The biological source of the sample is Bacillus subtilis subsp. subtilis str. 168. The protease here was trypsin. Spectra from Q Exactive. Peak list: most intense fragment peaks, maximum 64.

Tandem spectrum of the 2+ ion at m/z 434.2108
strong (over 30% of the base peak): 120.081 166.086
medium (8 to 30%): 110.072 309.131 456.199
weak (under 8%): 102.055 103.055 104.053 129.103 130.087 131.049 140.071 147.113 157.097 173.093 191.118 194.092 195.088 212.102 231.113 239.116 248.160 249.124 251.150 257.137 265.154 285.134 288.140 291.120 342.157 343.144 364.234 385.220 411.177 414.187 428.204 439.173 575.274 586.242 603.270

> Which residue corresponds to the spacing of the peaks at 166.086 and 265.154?
It works out to 99.068, which fits valine (V) (residue mass 99.068).

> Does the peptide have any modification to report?
No modifications to list.

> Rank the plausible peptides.
- NGHFFVF, probability 0.90

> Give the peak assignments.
{"y(1)": 166.086, "y(2)": 265.154, "b(3)": 309.131, "b(4)": 456.199, "b(5)": 603.270, "b(3)-H2O": 291.120, "b(4)-NH3": 439.173, "b(5)-NH3": 586.242, "a(4)": 428.204, "a(5)": 575.274, "GH internal": 195.088, "HF internal": 285.134, "GHF internal": 342.157, "immonium H": 110.072, "immonium F": 120.081}

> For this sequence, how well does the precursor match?
The theoretical value, m/z 434.2110, yields a relative error of -0.5 ppm.

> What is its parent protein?
FMN reductase (NADPH) (nfrA1, P39605), residues 73 to 79.

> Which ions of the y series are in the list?
y1 and y2.

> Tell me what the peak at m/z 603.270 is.
That's b(5) at m/z 603.270, in other words the first 5 residues (NGHFF), charge 1+.